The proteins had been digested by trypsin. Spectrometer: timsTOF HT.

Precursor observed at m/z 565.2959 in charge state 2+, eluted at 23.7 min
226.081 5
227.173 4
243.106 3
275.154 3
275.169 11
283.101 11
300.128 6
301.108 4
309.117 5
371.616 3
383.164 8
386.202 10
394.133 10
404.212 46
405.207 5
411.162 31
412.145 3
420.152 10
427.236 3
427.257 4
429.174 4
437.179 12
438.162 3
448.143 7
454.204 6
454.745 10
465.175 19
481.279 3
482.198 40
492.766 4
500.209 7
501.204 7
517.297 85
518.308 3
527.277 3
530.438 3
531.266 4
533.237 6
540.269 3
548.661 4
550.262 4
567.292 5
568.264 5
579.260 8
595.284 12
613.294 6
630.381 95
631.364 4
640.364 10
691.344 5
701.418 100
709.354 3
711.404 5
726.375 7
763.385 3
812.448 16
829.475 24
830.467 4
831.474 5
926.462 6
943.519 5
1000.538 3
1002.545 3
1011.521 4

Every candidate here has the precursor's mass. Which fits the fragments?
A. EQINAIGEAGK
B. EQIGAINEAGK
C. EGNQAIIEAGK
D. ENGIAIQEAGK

The peptide is EGNQAIIEAGK (C). For the b and y ions, the match counts are 5 for A, 5 for B, 13 for C and 6 for D.

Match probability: 0.99
Fragment annotation: {"275.169": "y3", "404.212": "y4", "517.297": "y5", "630.381": "y6", "701.418": "y7", "829.475": "y8", "943.519": "y9", "1000.538": "y10", "429.174": "b4", "500.209": "b5", "613.294": "b6", "726.375": "b7", "926.462": "b9", "386.202": "y4-18", "812.448": "y8-17", "283.101": "b3-18", "411.162": "b4-18", "412.145": "b4-17", "482.198": "b5-18", "595.284": "b6-18", "709.354": "b7-17", "227.173": "int II", "243.106": "int NQ", "300.128": "int GNQ", "427.257": "int AIIE"}